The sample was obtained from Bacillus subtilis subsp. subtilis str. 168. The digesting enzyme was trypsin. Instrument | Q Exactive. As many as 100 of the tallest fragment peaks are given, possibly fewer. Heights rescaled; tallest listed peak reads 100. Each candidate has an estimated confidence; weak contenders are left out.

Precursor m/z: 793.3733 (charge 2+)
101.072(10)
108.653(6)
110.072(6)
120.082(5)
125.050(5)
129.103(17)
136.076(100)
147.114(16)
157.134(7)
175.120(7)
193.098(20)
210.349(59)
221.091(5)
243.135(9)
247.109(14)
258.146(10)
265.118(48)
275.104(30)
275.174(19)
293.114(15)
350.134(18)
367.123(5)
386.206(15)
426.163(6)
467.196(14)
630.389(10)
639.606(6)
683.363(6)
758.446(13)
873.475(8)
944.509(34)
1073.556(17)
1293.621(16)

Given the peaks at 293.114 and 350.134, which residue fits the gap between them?
The separation is 57.020, consistent with glycine (G) at residue mass 57.021.

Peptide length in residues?
14 residues long.

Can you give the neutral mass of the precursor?
It is 1584.732 Da, since (m/z − 1.00728) × 2 gives that value.

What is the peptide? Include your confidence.
EYGYEADGALLEQK - secure, 99%

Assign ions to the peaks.
136.076 = imm Y | 265.118 = a2+ | 944.509 = y9+ | 275.104 = b2-H2O+ | 193.098 = YG-CO internal | 275.174 = y2+ | 350.134 = b3+ | 129.103 = y1-H2O+ | 1073.556 = y10+ | 147.114 = y1+ | 1293.621 = y12+ | 386.206 = y3-H2O+ | 293.114 = b2+ | 758.446 = y7+ | 630.389 = y5+ | 258.146 = y2-NH3+ | 101.072 = imm Q | 243.135 = LE internal | 873.475 = y8+ | 221.091 = YG internal

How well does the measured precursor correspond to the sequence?
The expected m/z is 793.3727, making the error +0.8 ppm.

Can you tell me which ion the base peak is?
The peak at m/z 136.076 is imm Y: the immonium ion of tyrosine.

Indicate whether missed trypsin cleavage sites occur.
Count: 0.